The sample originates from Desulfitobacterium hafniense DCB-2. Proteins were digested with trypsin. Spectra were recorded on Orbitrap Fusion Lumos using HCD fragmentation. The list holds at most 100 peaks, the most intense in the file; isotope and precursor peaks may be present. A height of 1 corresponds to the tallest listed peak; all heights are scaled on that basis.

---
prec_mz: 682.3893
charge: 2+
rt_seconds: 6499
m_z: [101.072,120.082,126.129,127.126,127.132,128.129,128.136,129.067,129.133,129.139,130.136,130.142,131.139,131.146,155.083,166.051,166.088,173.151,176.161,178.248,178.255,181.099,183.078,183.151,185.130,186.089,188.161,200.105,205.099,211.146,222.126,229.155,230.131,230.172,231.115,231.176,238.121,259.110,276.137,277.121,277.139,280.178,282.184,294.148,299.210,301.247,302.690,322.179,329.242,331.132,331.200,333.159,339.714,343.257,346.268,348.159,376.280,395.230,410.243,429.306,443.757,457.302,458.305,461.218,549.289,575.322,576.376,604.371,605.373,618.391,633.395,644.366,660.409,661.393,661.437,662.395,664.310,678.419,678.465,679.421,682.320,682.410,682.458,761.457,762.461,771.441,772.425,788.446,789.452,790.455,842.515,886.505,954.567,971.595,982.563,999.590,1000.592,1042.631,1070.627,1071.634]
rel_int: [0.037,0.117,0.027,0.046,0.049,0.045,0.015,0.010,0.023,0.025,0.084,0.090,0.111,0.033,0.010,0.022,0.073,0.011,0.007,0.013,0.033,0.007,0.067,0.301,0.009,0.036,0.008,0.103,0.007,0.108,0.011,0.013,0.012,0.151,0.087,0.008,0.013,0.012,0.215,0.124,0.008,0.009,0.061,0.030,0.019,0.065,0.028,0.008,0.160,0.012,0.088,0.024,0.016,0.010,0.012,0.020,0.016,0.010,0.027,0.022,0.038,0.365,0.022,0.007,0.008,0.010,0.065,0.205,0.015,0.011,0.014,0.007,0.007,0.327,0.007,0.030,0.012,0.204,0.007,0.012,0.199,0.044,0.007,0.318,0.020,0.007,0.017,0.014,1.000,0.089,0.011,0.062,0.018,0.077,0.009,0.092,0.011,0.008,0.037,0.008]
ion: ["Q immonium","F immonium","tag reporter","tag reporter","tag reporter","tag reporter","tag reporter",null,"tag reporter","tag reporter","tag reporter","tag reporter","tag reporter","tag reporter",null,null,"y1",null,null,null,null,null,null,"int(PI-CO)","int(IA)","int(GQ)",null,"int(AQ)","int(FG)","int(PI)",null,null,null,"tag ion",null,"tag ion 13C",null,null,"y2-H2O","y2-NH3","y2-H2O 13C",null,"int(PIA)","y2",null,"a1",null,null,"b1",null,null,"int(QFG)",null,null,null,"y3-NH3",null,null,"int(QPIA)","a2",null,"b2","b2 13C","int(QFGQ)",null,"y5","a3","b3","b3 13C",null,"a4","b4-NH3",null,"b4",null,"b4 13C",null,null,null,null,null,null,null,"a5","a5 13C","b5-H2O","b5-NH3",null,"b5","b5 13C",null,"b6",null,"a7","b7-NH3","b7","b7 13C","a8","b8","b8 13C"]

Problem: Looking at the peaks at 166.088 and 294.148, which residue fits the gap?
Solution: For a gap of 128.060, the match is glutamine (Q), with residue mass 128.059.

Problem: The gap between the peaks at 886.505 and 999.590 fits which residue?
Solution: The spacing comes out at 113.085. That corresponds to leucine or isoleucine (L/I), residue mass 113.084.

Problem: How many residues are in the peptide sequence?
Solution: 10 amino acid residues.

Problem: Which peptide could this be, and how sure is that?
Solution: [TMT6plex]-VQFGQPIAQF
ID confidence: 0.99

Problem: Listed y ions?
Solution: y1, y2 and y5.